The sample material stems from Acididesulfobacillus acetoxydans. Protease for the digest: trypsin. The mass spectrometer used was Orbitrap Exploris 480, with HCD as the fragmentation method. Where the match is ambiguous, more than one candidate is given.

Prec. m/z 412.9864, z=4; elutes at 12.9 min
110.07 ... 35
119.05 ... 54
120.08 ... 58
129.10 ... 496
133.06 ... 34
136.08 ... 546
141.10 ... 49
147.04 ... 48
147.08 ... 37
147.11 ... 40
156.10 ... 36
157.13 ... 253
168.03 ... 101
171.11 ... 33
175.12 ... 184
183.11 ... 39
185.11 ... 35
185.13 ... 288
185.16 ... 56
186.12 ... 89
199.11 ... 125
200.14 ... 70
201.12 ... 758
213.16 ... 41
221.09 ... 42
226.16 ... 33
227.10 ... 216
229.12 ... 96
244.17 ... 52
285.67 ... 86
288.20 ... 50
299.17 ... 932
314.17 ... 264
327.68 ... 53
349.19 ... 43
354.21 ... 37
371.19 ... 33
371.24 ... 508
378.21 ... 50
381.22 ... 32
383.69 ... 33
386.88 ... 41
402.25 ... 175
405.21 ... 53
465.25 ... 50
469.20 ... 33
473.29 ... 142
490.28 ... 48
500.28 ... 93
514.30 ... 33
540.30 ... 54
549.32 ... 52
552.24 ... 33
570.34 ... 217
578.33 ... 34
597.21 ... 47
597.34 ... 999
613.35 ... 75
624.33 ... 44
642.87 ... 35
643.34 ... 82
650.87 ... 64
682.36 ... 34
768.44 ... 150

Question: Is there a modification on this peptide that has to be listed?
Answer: Nope.

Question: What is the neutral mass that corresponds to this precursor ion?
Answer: 1647.916 Da; that is (m/z − 1.00728) times 4.

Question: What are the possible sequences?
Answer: YGKYGLAKPTPANLR
Match confidence: secure

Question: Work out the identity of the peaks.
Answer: y1 175.12, y2 288.20, y3 402.25, y4 473.29, y5 570.34, y5^2 285.67, y7 768.44, y12^2 650.87, b2 221.09, b3 349.19, b6 682.36, b10^2 540.30, y6-NH3^2 327.68, int ANL 299.17, imm. Y 136.08